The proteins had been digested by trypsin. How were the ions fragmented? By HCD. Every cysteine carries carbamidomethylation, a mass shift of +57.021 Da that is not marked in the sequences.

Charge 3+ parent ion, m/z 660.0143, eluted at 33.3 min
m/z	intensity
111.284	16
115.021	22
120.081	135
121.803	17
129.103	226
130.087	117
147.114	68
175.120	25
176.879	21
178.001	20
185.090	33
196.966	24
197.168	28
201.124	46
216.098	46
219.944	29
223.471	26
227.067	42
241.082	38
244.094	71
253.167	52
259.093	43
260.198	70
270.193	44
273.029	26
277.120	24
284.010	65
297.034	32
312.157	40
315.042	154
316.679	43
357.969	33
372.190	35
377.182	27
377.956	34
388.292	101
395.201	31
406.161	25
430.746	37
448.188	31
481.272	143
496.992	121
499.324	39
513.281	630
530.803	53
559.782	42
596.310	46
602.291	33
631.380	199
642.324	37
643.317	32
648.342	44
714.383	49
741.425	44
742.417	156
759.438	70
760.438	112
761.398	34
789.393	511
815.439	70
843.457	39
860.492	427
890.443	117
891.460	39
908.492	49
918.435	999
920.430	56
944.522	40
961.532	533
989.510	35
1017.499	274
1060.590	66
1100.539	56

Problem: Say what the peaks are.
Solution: y1+ +K = 147.114 | y2+ +L = 260.198 | y3+ +K = 388.292 | y5+ +NE = 631.380 | y6+ +Q = 759.438 | y7+ +T = 860.492 | y7++ = 430.746 | y8+ +T = 961.532 | y8++ = 481.272 | y9+ +V = 1060.590 | y9++ = 530.803 | b2+ +LR = 270.193 | b4+ +QD = 513.281 | b6+ +FE = 789.393 | b6++ = 395.201 | b7+ +E = 918.435 | b8+ +V = 1017.499 | b9++ +T = 559.782 | y1-H2O+ = 129.103 | y1-NH3+ = 130.087 | y4-H2O+ = 499.324 | y6-H2O+ = 741.425 | y6-NH3+ = 742.417 | y7-NH3+ = 843.457 | b2-NH3+ = 253.167 | b5-NH3+ = 643.317 | b9-H2O+ = 1100.539 | a6+ = 761.398 | a7+ = 890.443 | a8+ = 989.510 | internal VT = 201.124 | internal QD-CO = 216.098 | internal EE-H2O = 241.082 | internal QD = 244.094 | internal EE = 259.093 | internal FE = 277.120 | internal NEK = 372.190 | internal FEE = 406.161 | Imm-F = 120.081

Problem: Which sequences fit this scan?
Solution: LRQDFEEVTTQNEKLK
Est. probability: 0.99